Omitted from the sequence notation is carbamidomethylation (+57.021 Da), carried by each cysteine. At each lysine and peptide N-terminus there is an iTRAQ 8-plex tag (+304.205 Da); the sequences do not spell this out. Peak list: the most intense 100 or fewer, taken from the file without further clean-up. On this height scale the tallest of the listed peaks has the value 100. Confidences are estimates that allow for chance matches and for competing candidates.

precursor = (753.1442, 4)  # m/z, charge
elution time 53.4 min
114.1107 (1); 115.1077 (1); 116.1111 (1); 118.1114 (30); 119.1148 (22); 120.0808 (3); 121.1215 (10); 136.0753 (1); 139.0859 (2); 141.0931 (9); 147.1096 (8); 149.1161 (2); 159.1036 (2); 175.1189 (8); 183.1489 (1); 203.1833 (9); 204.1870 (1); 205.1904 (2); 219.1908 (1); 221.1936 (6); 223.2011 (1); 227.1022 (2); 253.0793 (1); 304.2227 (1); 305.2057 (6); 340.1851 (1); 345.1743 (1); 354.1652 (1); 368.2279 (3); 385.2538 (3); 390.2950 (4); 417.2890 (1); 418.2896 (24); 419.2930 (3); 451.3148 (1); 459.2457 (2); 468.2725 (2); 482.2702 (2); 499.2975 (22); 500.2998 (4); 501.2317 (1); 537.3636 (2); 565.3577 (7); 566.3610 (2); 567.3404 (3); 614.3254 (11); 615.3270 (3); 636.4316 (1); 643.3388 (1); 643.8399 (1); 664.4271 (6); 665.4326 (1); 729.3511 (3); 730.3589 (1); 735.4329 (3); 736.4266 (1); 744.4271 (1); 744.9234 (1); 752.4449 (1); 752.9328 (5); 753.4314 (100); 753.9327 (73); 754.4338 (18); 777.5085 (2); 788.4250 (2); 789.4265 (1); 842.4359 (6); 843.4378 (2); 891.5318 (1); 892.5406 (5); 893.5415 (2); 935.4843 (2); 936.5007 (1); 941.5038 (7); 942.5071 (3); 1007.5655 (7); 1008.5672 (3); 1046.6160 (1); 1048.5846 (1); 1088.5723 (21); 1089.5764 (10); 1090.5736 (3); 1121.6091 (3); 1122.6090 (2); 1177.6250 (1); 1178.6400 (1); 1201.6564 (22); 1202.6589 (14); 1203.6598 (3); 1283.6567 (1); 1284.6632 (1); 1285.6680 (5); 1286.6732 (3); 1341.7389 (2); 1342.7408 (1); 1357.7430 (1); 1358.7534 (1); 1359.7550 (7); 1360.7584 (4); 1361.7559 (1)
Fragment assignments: 175.1189 = y1 +R | 788.4250 = y7 | 935.4843 = y8 +F | 1048.5846 = y9 +I | 1177.6250 = y10 +E | 468.2725 = b1 +Y | 567.3404 = b2 +V | 735.4329 = b4 +PA | 459.2457 = y8-H2O^2+ | 136.0753 = imm(Y) | 114.1107 = reporter | 115.1077 = reporter | 116.1111 = reporter | 118.1114 = reporter | 119.1148 = reporter | 121.1215 = reporter | 789.4265 = y7 13C
Match: YVPAPGGQSSANSAAAVEIFGNDITLR - strong, 90%
Mods: only the fixed ones; Chemical formula: C125[13C]7H209N36[15N]O43; Monoisotopic mass: 3008.5510 Da; Share of listed intensity explained: 15%; Bonds covered: 8 of 26; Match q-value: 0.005; Protein match: Putative basement membrane-specific heparan sulfate proteoglycan core protein isoform X11 (C7M84_005268, A0A3R7SUV3); Residues whose order the peaks leave open: P3-A4, P5-V17, G21-L26

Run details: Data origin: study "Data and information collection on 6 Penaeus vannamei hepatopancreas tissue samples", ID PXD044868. Derived from Penaeus vannamei. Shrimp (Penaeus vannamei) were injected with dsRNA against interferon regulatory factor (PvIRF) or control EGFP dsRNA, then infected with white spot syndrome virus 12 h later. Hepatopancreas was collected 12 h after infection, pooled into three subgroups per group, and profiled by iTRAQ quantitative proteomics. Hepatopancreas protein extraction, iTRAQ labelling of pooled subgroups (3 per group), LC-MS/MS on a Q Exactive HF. Sample conditions: material: hepatopancreas; treatment: white spot syndrome virus infection; time: 12 h post infection. Proteins were subjected to digestion with trypsin. The measurements were made on Q Exactive HF.